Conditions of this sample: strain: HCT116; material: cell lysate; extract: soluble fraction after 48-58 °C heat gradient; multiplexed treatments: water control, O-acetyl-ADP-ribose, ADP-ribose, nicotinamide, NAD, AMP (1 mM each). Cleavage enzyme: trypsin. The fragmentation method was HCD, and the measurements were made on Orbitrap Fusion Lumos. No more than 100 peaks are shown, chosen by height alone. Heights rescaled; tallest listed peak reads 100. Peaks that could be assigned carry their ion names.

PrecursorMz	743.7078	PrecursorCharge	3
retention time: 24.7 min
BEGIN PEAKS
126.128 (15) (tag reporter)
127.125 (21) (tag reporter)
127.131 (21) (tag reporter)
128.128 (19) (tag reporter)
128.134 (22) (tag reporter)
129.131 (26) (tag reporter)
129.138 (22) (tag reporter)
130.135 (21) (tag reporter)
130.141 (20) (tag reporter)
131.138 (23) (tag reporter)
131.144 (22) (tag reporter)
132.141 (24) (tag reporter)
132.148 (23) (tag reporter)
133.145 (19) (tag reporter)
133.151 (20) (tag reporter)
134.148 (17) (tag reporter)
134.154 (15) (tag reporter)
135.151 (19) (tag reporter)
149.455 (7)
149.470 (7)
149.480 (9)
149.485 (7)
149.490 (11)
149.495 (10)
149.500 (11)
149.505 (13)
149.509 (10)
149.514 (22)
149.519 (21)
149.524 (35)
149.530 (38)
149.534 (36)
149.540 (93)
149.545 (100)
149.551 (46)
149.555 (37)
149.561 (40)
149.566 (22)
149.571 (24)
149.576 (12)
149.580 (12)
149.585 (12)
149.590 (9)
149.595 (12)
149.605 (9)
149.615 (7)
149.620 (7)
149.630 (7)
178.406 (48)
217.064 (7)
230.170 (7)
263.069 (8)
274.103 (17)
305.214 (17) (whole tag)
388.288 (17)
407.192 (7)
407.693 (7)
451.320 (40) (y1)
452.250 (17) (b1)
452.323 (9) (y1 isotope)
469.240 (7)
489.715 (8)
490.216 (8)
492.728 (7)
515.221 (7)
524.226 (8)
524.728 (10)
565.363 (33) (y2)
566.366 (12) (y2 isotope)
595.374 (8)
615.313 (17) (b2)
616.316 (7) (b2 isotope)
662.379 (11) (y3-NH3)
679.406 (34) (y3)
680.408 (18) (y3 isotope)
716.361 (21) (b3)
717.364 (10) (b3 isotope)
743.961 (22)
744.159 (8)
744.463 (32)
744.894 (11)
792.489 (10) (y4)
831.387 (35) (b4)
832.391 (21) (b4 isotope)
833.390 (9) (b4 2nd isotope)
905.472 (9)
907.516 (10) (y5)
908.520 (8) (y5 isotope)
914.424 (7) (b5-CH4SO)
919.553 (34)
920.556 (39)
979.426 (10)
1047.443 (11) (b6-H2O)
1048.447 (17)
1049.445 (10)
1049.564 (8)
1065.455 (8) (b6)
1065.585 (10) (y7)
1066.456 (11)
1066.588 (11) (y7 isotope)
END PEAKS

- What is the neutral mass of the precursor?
  Subtract 1.00728 from the m/z and multiply the result by 3: 2228.102 Da.

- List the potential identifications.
  [TMTpro]-M[Oxidation]YTDM[Oxidation]SVSADLNNK[TMTpro]
P(correct): 0.99

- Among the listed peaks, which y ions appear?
  y1, y2, y3, y4, y5 and y7.

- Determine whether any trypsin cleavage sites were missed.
  No missed cleavages.

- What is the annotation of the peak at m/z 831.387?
  m/z 831.387 represents b4, namely the first 4 residues (MYTD), charge 1+.